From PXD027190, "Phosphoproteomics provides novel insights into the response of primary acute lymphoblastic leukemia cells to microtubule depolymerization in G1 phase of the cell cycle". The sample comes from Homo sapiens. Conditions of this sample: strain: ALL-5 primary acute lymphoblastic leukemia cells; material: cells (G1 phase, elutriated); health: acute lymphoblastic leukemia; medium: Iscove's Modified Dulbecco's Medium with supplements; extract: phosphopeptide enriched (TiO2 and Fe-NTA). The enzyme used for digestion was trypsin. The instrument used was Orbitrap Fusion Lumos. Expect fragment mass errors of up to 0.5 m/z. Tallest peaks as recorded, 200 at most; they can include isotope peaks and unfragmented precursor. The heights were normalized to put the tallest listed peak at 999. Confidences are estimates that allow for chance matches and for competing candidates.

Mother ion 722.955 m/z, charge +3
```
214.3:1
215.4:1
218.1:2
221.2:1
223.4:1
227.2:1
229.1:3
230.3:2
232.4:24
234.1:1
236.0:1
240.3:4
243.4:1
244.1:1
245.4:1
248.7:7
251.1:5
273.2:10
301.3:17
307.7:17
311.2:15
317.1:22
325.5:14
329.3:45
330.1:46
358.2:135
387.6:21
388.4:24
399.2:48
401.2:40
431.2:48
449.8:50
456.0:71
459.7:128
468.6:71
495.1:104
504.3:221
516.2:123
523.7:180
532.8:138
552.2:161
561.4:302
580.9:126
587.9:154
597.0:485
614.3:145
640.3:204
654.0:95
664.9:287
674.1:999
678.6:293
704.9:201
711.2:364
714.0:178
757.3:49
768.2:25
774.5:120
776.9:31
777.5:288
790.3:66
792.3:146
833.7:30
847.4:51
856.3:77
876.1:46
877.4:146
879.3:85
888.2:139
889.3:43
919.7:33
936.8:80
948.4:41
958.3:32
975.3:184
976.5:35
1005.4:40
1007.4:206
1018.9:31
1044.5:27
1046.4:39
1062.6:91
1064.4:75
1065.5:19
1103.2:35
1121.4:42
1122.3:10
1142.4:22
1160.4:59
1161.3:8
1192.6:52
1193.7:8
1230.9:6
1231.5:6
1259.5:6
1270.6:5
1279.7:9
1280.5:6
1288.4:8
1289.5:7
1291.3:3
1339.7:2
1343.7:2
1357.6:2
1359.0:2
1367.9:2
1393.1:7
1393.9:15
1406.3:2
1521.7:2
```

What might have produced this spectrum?
1) (+229.16)-SGGSGGC(+57.02)SGAGGASNC(+57.02)GTGS(+79.97)GR - very strong, 98%

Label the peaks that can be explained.
399.2 = y3, 456.0 = y4, 387.6 = y7^2, 888.2 = y8, 975.3 = y9, 1160.4 = y12, 580.9 = y12^2, 1288.4 = y14, 317.1 = b1, 431.2 = b3, 792.3 = b7, 879.3 = b8, 1007.4 = b10, 504.3 = b10^2, 1064.4 = b11, 532.8 = b11^2, 1121.4 = b12, 561.4 = b12^2, 1192.6 = b13, 597.0 = b13^2, 640.3 = b14^2, 777.5 = b16^2, 856.3 = b18^2, 358.2 = y4-98, 516.2 = y6-98, 757.3 = y7-17, 790.3 = y8-98, 877.4 = y9-98, 958.3 = y9-17, 948.4 = y10-98, 1005.4 = y11-98, 1142.4 = y12-18, 587.9 = b13-18^2, 847.4 = b18-18^2, 523.7 = b11-18^2 or y10^2, 552.2 = y11^2 or b12-18^2, 614.3 = y6 or b6-18, 889.3 = y8 13C, 976.5 = y9 13C, 1065.5 = b11 13C, 1122.3 = b12 13C, 1161.3 = y12 13C, 1193.7 = b13 13C, 1289.5 = y14 13C